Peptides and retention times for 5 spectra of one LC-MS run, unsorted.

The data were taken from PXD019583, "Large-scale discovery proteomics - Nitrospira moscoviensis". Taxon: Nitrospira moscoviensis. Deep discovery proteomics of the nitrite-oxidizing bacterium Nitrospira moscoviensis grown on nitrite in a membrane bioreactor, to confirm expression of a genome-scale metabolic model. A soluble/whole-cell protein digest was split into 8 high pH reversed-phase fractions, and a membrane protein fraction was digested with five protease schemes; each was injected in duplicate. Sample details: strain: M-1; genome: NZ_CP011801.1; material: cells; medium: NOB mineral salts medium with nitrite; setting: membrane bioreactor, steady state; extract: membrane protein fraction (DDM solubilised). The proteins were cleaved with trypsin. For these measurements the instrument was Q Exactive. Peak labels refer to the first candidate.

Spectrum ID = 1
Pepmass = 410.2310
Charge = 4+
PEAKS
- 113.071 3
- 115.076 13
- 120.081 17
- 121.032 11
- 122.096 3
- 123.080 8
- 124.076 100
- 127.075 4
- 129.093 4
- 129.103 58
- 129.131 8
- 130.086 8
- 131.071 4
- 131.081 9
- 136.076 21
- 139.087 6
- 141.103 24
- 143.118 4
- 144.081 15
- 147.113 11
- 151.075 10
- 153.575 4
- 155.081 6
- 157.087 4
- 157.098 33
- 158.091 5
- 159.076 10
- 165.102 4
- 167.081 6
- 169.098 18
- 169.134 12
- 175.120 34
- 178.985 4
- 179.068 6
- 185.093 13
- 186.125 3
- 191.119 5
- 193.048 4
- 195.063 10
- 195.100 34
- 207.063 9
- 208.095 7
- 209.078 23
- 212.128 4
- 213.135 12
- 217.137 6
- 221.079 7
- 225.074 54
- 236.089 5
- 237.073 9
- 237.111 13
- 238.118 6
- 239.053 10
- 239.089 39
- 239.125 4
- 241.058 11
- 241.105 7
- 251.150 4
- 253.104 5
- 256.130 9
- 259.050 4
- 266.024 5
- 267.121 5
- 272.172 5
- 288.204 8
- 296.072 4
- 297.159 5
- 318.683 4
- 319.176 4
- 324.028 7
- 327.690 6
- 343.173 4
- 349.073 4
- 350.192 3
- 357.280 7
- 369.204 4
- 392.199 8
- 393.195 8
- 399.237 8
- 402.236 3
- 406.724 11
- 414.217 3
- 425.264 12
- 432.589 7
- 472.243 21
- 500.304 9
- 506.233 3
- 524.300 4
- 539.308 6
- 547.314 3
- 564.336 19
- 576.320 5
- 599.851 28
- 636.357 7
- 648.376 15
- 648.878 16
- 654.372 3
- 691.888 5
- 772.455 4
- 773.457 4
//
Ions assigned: 175.12 y1 +R; 288.20 y2 +L; 425.26 y3 +H; 213.14 y3(2+); 772.46 y6 +PLH; 500.30 y8(2+) +AR; 564.34 y9(2+) +Q; 599.85 y10(2+) +A; 648.38 y11(2+) +P; 432.59 y11(3+); 691.89 y12(2+) +S; 185.09 b2 +SP; 256.13 b3 +A; 158.09 y1-NH3; 167.08 b2-H2O; 238.12 b3-H2O; 157.10 a2; 297.16 int PAQ; 648.88 y11(2+) 13C
Candidates, best first:
  SPASPAQARPLHHLR (confidence 0.99)
Likely co-fragmented peptide: KNVGPVPGIGHR [z=3] - 369.20 y3; 399.24 b4; 539.31 y5; 636.36 y6
Elution time: 10.0 minutes

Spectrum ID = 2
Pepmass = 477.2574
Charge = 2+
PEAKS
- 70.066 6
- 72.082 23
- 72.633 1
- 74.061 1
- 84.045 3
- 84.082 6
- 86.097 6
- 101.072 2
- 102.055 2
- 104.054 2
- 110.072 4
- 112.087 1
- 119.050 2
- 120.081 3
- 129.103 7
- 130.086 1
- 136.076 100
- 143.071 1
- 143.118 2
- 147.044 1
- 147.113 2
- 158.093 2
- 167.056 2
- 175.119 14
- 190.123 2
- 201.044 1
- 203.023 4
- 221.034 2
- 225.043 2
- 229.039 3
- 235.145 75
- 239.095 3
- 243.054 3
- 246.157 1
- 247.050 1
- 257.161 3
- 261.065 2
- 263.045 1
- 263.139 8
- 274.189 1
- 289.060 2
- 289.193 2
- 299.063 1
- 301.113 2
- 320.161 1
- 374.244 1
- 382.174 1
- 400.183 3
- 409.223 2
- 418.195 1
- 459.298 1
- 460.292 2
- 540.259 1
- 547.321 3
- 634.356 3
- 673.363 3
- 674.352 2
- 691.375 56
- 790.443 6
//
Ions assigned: 175.12 y1 +R; 274.19 y2 +V; 460.29 y4 +SV; 547.32 y5 +S; 634.36 y6 +S; 691.38 y7 +G; 790.44 y8 +V; 263.14 b2 +YV; 320.16 b3 +G; 158.09 y1-NH3; 257.16 y2-NH3; 673.36 y7-H2O; 674.35 y7-NH3; 235.15 a2; 72.08 immonium V; 112.09 immonium R-NH3; 136.08 immonium Y
Candidates, best first:
  YVGSSSVVR (confidence 0.99)
Elution time: 10.7 minutes

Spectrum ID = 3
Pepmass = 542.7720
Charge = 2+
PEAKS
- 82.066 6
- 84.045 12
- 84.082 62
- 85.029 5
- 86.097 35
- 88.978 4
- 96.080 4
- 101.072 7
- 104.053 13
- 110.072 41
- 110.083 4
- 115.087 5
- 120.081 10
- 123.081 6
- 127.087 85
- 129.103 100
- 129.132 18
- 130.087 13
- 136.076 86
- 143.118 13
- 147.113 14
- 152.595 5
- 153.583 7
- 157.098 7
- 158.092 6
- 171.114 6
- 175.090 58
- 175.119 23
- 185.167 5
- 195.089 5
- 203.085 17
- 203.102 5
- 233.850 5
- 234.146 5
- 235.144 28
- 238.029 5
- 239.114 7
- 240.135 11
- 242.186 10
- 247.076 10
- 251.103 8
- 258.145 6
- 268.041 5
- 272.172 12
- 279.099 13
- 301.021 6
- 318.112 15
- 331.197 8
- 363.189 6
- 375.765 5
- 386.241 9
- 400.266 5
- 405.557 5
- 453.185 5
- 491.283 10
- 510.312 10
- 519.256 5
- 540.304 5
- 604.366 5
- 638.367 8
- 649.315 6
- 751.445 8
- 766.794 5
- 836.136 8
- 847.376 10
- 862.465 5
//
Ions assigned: 234.15 y2 +KS; 363.19 y3 +E; 491.28 y4 +K; 604.37 y5 +I; 203.09 b2 +AM; 318.11 b3 +D; 175.09 a2; 386.24 int KEK; 84.05 immonium E-H2O; 84.08 immonium K-NH3; 86.10 immonium L/I; 104.05 immonium M; 136.08 immonium Y
Candidates, best first:
  AMDYIKEKS (confidence 0.99)
Elution time: 10.5 minutes

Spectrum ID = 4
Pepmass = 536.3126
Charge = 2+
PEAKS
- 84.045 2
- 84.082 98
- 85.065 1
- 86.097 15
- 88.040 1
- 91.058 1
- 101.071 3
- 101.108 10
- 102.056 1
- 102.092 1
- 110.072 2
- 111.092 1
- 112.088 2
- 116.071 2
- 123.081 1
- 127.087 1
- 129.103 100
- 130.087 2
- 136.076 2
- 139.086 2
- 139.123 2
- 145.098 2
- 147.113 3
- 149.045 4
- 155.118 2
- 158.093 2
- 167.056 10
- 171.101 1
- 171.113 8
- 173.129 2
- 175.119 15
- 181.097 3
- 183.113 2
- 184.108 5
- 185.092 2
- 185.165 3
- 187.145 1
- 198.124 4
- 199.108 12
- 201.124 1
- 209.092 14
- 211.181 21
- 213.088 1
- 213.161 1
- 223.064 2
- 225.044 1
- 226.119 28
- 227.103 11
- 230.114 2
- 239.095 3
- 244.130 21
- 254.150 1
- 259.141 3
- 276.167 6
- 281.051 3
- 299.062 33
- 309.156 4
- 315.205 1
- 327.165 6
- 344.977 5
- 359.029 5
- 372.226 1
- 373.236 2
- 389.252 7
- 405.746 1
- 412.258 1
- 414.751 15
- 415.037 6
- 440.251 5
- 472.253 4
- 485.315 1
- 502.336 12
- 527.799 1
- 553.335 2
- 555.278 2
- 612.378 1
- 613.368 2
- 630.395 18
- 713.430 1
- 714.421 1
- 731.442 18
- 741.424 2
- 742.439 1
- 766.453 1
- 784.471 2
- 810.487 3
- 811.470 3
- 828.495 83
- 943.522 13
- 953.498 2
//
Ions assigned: 175.12 y1 +R; 276.17 y2 +T; 389.25 y3 +L; 502.34 y4 +L; 630.40 y5 +Q; 731.44 y6 +T; 828.50 y7 +P; 414.75 y7(2+); 943.52 y8 +D; 244.13 b2 +KD; 158.09 y1-NH3; 259.14 y2-NH3; 372.23 y3-NH3; 485.32 y4-NH3; 612.38 y5-H2O; 613.37 y5-NH3; 713.43 y6-H2O; 714.42 y6-NH3; 810.49 y7-H2O; 811.47 y7-NH3; 405.75 y7-H2O(2+); 226.12 b2-H2O; 227.10 b2-NH3; 440.25 b8-H2O(2+); 101.11 a1; 527.80 parent-NH3(2+); 171.11 int PT-CO; 181.10 int PT-H2O; 185.09 int DP-CO; 199.11 int PT; 213.09 int DP; 230.11 int TQ; 309.16 int PTQ-H2O; 327.17 int PTQ; 553.34 int PTQLL; 84.05 immonium Q-NH3; 84.08 immonium K-NH3; 86.10 immonium L/I; 88.04 immonium D; 101.07 immonium Q; 112.09 immonium R-NH3
Candidates, best first:
  KDPTQLLTR (confidence 0.99)
Elution time: 14.3 minutes

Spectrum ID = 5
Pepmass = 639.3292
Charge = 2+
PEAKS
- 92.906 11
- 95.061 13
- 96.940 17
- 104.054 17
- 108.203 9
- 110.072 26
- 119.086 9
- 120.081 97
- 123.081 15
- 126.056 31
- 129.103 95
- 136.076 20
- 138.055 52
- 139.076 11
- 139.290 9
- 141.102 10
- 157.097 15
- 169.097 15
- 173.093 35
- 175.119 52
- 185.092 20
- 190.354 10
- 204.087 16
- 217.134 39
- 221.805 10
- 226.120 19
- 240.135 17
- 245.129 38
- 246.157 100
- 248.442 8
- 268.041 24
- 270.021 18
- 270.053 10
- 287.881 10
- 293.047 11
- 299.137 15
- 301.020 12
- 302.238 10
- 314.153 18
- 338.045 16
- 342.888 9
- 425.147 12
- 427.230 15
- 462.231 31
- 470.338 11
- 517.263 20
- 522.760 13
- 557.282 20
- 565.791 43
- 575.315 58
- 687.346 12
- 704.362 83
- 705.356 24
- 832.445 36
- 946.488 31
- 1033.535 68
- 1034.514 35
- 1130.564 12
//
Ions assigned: 175.12 y1 +R; 246.16 y2 +A; 462.23 y4 +SE; 575.32 y5 +L; 704.36 y6 +E; 832.45 y7 +K; 946.49 y8 +N; 1033.54 y9 +S; 517.26 y9(2+); 1130.56 y10 +P; 565.79 y10(2+); 245.13 b2 +FP; 314.15 b3-H2O; 557.28 b5-NH3; 217.13 a2; 157.10 int PS-CO; 185.09 int PS; 299.14 int PSN; 427.23 int PSNK; 120.08 immonium F
Candidates, best first:
  FPSNKELSEAR (confidence 0.99)
Elution time: 13.2 minutes